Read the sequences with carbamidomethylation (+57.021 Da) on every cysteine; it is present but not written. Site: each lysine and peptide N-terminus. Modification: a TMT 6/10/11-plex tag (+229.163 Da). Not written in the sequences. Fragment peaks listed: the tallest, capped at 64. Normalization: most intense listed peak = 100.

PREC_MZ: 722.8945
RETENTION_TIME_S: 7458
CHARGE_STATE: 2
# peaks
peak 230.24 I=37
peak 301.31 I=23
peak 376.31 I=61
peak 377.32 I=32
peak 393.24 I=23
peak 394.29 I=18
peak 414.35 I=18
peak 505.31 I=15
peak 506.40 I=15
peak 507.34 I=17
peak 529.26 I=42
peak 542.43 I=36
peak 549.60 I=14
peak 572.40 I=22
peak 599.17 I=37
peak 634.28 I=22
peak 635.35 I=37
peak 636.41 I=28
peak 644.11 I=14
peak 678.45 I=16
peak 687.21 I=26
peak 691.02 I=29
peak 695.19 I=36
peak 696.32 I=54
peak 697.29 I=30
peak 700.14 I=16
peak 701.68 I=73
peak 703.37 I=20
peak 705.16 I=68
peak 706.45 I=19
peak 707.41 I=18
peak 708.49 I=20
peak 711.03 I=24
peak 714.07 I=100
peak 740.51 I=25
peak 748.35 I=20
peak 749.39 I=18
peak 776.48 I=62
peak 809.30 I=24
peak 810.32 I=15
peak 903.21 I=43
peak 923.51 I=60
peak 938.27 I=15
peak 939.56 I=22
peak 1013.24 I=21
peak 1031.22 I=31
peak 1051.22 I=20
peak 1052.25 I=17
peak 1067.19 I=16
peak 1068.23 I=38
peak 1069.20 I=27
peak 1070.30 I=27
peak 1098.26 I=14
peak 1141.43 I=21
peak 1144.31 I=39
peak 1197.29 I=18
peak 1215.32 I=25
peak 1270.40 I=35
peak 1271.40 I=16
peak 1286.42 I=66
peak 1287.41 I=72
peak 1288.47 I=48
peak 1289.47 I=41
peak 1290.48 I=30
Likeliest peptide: ALQYAFFAER - 99%
Molecular formula: C66[13C]4H102N15[15N]O17; Explained intensity: 28%; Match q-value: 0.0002; Protein: Peroxisomal bifunctional enzyme (EHHADH, Q08426); Location: 267-276; Protein's organism: Homo sapiens; Measured neutral mass: 1443.774 Da
Matched peaks: b4-H2O 687.21 | b4 705.16 | parent-H2O++ 714.07 | b5 776.48 | y7 903.21 | b6 923.51 | y8-H2O 1013.24 | y8 1031.22 | b7 1070.30 | b8 1141.43 | y9 1144.31 | b9 1270.40 | b9 13C 1271.40

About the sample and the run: Source organism: Homo sapiens. Cells and islets lysed, FASP digestion, TMT 11-plex labelling, offline basic pH reversed-phase fractionation into 12 fractions; nanoLC (Accucore C18, 2.5 h gradient) on Orbitrap Fusion with multi-notch SPS-MS3 quantification. The protease used was trypsin. Instrument: Orbitrap Fusion (fragmentation by CID). Fragment tolerance: 0.5 m/z.